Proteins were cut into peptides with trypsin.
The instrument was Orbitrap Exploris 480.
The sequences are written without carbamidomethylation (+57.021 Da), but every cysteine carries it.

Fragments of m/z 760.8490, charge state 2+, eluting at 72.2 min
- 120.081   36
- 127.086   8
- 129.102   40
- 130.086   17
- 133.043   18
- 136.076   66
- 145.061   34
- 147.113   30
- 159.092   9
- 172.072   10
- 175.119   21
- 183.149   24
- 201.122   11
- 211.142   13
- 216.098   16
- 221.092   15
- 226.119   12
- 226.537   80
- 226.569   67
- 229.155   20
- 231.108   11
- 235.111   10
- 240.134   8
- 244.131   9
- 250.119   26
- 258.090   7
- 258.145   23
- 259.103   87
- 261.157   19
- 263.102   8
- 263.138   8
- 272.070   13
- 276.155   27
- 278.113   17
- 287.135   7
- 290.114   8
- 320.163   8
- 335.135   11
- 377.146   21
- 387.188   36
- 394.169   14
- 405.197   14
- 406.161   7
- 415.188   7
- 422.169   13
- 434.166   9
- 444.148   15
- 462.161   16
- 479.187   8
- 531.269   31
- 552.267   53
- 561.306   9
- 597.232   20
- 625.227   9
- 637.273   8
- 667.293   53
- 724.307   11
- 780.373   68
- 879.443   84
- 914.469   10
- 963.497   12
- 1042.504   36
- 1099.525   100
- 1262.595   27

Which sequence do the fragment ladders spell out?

Since the precursor at m/z 760.8490 has charge 2+, its neutral mass is 1519.683 Da.

y-ion ladder, read starting at the C-terminus, from H2O plus a proton (19.018):
y1 147.113: +128.095 = K
y2 276.155: +129.042 = E
y3 405.197: +129.042 = E
y4 552.267: +147.070 = F
y5 667.293: +115.026 = D
y6 780.373: +113.080 = L/I
y7 879.443: +99.070 = V
y8 1042.504: +163.061 = Y
y9 1099.525: +57.021 = G
y10 1262.595: +163.070 = Y
The last y ion falls 258.10 short of MH+, which corresponds to possibly E + E

Stepping through the b ions from the N-terminus, beginning from a proton (1.007):
b2 145.061: +144.054 = a gap (could be G + S, in either order)
b3 259.103: +114.042 = N
b4 422.169: +163.066 = Y
b5 479.187: +57.018 = G

Reading, N- to C-terminus: {144.054}NYGYVLDFEEK (unresolved stretches are given as masses). L = Leu or Ile.

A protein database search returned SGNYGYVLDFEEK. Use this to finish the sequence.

The gap of 144.054 is SG, calculated 144.053.
Its calculated mass is 1519.683 Da, and the precursor gives 1519.683.

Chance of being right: 0.99
Annotated peaks:
y9 1099.525
b3 259.103
y7 879.443
y6 780.373
imm(Y) 136.076
y5 667.293
y4 552.267
y1-18 129.102
y3-18 387.188
imm(F) 120.081
y8 1042.504
b2 145.061
y1 147.113
y10 1262.595
y2 276.155
int(NY-28) 250.119
y2-18 258.145
y1-17 130.086
int(NY) 278.113
b5-17 462.161
int(YG) 221.092
y3 405.197
a4 394.169
b4 422.169
int(GNY) 335.135
a3 231.108
int(GN) 172.072
b6-17 625.227
int(DF) 263.102
b5 479.187
int(YV) 263.138
int(FEE) 406.161